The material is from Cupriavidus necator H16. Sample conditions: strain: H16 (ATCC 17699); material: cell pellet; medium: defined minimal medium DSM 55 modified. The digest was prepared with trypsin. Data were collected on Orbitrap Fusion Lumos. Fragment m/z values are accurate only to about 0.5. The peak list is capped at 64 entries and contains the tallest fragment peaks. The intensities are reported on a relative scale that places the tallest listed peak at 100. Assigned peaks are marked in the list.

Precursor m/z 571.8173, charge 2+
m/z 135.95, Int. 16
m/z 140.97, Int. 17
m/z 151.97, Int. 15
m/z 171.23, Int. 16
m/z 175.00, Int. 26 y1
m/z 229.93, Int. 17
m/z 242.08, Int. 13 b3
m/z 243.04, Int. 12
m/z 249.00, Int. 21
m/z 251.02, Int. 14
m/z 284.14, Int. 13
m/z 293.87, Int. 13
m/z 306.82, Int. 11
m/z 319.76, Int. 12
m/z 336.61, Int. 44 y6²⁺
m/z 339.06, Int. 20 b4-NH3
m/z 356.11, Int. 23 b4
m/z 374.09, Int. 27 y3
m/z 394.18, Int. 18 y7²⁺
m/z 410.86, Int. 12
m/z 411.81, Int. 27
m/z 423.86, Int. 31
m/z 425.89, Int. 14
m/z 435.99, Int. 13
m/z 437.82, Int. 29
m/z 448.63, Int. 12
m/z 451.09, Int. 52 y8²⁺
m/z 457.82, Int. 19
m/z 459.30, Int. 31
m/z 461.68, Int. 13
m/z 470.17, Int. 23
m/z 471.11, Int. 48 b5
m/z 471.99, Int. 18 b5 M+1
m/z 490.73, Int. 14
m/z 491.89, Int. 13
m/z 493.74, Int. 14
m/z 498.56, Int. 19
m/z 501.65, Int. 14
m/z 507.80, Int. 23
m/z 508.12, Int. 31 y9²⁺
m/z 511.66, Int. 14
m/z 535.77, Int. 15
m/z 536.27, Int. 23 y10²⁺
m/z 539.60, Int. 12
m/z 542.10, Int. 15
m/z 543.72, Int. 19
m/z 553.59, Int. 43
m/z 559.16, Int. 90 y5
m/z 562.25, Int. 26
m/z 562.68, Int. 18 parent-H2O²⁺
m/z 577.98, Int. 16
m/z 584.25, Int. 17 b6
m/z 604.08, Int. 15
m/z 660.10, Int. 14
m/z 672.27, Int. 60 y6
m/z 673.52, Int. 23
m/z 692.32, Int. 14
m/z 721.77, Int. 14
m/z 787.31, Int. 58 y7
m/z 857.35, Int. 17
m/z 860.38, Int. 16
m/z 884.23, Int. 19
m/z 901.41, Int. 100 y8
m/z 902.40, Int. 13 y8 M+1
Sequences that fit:
1) AGLNDLGQAKR: firm
Calculated mass: 1141.6204 Da
Error: -0.3 ppm
Matched intensity: 47%
Backbone bonds with an ion: 8 of 10
Protein: Chaperonin GroEL (groEL, Q0KDR7)
Protein's organism: Cupriavidus necator
Precursor neutral mass: 1141.620 Da
Order taken from the database: G7-Q8, A9-K10